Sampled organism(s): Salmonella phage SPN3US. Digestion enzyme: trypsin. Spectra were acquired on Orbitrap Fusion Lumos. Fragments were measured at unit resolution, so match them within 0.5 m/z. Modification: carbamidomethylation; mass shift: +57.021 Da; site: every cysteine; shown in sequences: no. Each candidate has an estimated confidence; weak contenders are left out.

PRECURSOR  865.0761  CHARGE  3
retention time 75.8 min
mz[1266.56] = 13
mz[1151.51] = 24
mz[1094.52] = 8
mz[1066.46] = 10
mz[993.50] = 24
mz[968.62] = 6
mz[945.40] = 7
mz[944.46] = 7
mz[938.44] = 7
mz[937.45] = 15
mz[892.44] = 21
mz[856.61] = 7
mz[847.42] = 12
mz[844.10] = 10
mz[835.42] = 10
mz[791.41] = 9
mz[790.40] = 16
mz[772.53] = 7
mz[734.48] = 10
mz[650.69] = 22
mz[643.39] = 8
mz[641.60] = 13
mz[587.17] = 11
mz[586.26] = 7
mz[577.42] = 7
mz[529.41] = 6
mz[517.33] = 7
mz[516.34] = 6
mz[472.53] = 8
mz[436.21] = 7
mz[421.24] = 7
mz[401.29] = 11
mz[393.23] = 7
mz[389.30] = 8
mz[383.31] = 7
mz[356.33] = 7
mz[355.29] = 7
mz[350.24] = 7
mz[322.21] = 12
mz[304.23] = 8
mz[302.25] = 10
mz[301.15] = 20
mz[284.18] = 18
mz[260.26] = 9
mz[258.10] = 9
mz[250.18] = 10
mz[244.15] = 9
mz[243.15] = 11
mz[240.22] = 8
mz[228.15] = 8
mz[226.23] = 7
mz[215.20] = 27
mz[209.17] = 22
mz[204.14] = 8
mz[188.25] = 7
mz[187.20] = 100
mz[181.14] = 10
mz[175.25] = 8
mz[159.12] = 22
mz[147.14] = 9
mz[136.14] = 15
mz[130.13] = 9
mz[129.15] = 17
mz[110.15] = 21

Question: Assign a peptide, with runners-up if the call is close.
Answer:
1) TLSVEQNYDKWYEFGSEQEIK, confident

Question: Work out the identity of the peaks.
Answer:
187.20,a2
215.20,b2
159.12,W immonium
284.18,b3-H2O
129.15,y1-H2O
790.40,y7
136.14,Y immonium
937.45,y8
243.15,y2-NH3
401.29,b4
1066.46,y9
791.41,y7+i
147.14,y1
260.26,y2
389.30,y3
938.44,y8+i
383.31,b4-H2O
517.33,y4
968.62,y15^2